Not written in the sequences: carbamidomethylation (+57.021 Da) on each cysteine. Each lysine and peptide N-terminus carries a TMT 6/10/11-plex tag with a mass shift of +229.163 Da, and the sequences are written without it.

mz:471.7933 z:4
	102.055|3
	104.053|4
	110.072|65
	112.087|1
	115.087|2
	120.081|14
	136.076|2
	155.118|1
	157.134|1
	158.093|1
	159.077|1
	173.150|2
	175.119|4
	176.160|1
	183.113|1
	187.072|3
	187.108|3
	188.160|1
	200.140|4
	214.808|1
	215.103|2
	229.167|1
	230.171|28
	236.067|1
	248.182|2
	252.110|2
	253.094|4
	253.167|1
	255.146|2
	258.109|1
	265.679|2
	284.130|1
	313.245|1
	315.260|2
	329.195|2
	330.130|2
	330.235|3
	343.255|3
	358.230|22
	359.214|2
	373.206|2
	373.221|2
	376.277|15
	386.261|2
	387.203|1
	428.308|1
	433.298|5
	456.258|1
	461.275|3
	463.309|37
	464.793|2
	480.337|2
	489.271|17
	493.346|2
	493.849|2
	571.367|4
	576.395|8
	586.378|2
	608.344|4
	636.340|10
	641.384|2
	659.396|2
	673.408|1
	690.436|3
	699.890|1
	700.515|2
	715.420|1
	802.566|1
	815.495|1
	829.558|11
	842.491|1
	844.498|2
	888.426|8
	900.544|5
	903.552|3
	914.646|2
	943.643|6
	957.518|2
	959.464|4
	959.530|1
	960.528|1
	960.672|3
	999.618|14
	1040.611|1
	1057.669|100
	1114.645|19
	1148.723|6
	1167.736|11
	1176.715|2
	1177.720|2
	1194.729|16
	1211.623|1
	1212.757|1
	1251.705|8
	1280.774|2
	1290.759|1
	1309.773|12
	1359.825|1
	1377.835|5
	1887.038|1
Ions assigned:
102.055 → imm. E
110.072 → imm. H
230.171 → intact tag
252.110 → internal-HN
253.094 → internal-DH
315.260 → a1
343.255 → b1
376.277 → y1
463.309 → y2
576.395 → y3
673.408 → y4-NH3
690.436 → y4
700.515 → b2
715.420 → internal-KELD
829.558 → b3
1057.669 → b5
1176.715 → b6-H2O
1177.720 → b6-H2O isotope
1194.729 → b6
1290.759 → b7-H2O
Likeliest peptide: IKELDHNISK, near certain, 99%
Molecular formula: C76[13C]12H149N18[15N]3O23
Monoisotopic mass: 1883.1449 Da
Precursor error: -0.4 ppm
Explained intensity: 52%
Source protein: Structural maintenance of chromosomes protein 2 (SMC2, O95347)
Residues the ladder does not order: L4-D5

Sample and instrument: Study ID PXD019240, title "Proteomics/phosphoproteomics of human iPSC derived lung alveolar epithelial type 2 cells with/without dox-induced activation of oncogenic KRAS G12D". The sample was taken from Homo sapiens. Recorded for this sample: strain: iPSC line with NKX2-1 GFP and SFTPC tdTomato reporters; material: iPSC-derived alveolar epithelial type 2 cells; genotype: doxycycline-inducible KRAS G12D in AAVS1; extract: whole proteome; tmt mix: doxycycline vs vehicle. enzyme=trypsin. Measured on Q Exactive HF-X. Peaks come from MaxQuant's processed lists, in which most multiply charged fragments are given as 1+.